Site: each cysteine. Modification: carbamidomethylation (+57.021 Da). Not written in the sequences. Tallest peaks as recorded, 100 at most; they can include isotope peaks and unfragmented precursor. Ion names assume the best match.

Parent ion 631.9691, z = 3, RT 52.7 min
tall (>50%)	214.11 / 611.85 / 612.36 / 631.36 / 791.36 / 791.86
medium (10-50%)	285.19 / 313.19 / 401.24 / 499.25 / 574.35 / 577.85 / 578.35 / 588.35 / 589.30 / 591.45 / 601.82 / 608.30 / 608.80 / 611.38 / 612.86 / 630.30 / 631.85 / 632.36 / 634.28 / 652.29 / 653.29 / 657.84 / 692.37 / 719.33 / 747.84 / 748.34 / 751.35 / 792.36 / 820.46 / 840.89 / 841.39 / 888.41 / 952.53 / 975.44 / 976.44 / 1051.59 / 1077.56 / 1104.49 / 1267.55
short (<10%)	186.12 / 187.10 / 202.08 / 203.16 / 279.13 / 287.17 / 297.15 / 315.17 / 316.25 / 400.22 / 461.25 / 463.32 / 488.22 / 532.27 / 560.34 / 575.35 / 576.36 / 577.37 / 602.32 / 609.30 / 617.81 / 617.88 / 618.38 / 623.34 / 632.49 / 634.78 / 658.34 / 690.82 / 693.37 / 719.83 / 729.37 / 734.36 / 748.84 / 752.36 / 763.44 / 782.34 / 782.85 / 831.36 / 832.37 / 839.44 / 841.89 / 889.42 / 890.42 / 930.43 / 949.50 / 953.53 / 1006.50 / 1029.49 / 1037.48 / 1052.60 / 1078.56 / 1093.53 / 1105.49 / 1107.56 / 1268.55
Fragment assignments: y2 279.13, y5 652.29, y6 751.35, y7 888.41, y8 975.44, y9 1104.49, y10 1267.55, y10²⁺ 634.28, y11²⁺ 690.82, y12²⁺ 719.33, y13²⁺ 747.84, y14²⁺ 791.36, y15²⁺ 840.89, b3 313.19, b4 400.22, a3 285.19, int. SGGL 315.17, y10²⁺+i 634.78, y5+i 653.29, y12²⁺+i 719.83, y13²⁺+i 748.34, y13²⁺+2i 748.84, y6+i 752.36, y14²⁺+i 791.86, y14²⁺+2i 792.36, y15²⁺+i 841.39, y15²⁺+2i 841.89, y7+i 889.42, y7+2i 890.42, y8+i 976.44, y9+i 1105.49, y10+i 1268.55
Call: [+43.0058]-GLVSGGLYESHVGCRPY
Assignment confidence: secure
Lower-ranked matches: none close
Modifications: carbamylation on the N-terminus
Monoisotopic mass: 1892.8839 Da
Neutral mass: 1892.885 Da
Residues the ladder does not order: G1-L2, G13-R15, P16-Y17

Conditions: Species of origin: Homo sapiens. Peptides were fragmented with HCD.